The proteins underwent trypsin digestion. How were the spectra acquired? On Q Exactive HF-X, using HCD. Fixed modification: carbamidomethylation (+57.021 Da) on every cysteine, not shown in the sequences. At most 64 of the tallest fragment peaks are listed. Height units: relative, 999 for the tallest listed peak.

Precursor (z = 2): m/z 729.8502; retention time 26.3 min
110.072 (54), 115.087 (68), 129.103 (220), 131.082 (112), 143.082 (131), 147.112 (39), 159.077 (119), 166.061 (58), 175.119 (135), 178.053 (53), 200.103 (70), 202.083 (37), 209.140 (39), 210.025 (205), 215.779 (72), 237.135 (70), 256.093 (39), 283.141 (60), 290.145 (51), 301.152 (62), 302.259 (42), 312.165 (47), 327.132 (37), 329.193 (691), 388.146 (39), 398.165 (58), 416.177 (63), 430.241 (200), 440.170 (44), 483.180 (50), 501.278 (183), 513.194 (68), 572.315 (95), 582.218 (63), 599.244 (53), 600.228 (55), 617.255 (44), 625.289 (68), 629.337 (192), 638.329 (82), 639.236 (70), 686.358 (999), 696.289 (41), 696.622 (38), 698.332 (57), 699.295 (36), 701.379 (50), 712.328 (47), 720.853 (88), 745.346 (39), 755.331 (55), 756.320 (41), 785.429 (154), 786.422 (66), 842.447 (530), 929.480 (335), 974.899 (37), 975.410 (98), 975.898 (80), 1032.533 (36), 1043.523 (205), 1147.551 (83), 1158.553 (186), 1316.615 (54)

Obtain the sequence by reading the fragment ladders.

The precursor's neutral mass is 1457.686 Da, given m/z 729.8502 and charge 2+.

y series, C-terminal residue first, counted from water plus a proton (19.018):
y1 175.119: +156.101 = R
y3 329.193: +154.074 = a gap, perhaps G + P
y4 430.241: +101.048 = T
y5 501.278: +71.037 = A
y6 572.315: +71.037 = A
y7 629.337: +57.022 = G
y8 686.358: +57.021 = G
y9 785.429: +99.071 = V
y10 842.447: +57.018 = G
y11 929.480: +87.033 = S
y12 1043.523: +114.043 = N
y13 1158.553: +115.030 = D
y15 1316.615: +158.062 = a gap, perhaps A + S, or G + T
From the last y ion up to MH+: 142.08 = tentatively A + A

b ions in order from the N-terminus, measured from a proton (1.007):
b2 143.082: +142.075 = tentatively A + A
b3 200.103: +57.021 = G
b4 301.152: +101.049 = T
b5 416.177: +115.025 = D
b7 617.255: +201.078 = a gap, perhaps N + S

That gives (142.075 Da)GTDNSGVGGAAT(154.074 Da)R; these steps do not settle the rest.

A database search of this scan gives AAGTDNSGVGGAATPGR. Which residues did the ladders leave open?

- AA: calculated 142.074, observed 142.075
- PG: calculated 154.074, observed 154.074
Whole peptide: calculated 1457.686 Da, measured 1457.686.

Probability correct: 99%
Assignments: 115.087 = a2; 131.082 = int. GT-CO; 143.082 = b2; 159.077 = int. GT; 175.119 = y1; 200.103 = b3; 202.083 = int. NS; 283.141 = b4-H2O; 301.152 = b4; 312.165 = y3-NH3; 329.193 = y3; 388.146 = int. GTDN; 398.165 = b5-H2O; 416.177 = b5; 430.241 = y4; 501.278 = y5; 513.194 = b6-NH3; 572.315 = y6; 599.244 = b7-H2O; 600.228 = b7-NH3; 617.255 = b7; 629.337 = y7; 686.358 = y8; 755.331 = b9-H2O; 756.320 = b9-NH3; 785.429 = y9; 842.447 = y10; 929.480 = y11; 1043.523 = y12; 1158.553 = y13; 1316.615 = y15